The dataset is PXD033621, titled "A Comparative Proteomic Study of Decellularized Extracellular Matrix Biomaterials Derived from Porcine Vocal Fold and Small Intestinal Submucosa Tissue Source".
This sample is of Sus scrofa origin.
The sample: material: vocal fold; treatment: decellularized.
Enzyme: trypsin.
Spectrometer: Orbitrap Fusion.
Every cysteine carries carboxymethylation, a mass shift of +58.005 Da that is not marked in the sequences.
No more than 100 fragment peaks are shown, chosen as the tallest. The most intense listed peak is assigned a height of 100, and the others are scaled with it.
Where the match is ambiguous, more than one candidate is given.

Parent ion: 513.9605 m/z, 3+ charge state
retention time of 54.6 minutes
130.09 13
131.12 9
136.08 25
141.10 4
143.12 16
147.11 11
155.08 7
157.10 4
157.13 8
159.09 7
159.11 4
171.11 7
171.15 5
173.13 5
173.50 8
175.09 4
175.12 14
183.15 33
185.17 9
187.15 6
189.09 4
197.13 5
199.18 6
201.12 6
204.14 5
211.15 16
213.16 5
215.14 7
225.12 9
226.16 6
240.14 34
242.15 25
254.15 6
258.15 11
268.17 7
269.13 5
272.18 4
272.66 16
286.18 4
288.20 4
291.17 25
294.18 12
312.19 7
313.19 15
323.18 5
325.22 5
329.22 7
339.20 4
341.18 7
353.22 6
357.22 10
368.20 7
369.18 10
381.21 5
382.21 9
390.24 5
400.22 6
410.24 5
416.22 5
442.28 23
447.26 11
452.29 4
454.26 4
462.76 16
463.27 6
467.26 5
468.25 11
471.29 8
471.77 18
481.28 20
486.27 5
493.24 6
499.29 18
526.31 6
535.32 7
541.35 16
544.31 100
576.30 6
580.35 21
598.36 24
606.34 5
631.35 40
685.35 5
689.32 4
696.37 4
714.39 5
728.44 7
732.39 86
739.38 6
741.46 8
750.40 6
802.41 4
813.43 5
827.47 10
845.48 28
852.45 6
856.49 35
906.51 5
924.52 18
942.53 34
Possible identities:
- LQASVVPLTSPGVSGK (99%)
Modifications: none | Molecular formula: C68H118N18O22 | Backbone bonds with an ion: 14 of 15 | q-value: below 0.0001 | Neutral mass: 1538.860 Da
Fragment assignments: 130.09 -> y1-NH3, 147.11 -> y1, 155.08 -> PG internal, 157.10 -> GV internal, 183.15 -> PL-CO internal, 187.15 -> LT-CO internal, 189.09 -> TS internal, 197.13 -> VP internal, 204.14 -> y2, 211.15 -> PL internal, 215.14 -> LT internal, 225.12 -> b2-NH3, 240.14 -> ASV-H2O internal, 242.15 -> b2, 254.15 -> PGV internal, 258.15 -> ASV internal, 268.17 -> SVV-H2O internal, 272.66 -> y6(2+), 286.18 -> SVV internal, 291.17 -> y3, 294.18 -> PLT-H2O internal, 312.19 -> PLT internal, 313.19 -> b3, 341.18 -> SPGV internal, 357.22 -> ASVV internal, 382.21 -> b4-H2O, 390.24 -> y4, 400.22 -> b4, 447.26 -> y5, 462.76 -> y10-H2O(2+), 471.29 -> a5, 471.77 -> y10(2+), 481.28 -> b5-H2O, 499.29 -> b5, 544.31 -> y6, 580.35 -> b6-H2O, 598.36 -> b6, 631.35 -> y7, 732.39 -> y8, 827.47 -> y9-H2O, 845.48 -> y9, 924.52 -> y10-H2O, 942.53 -> y10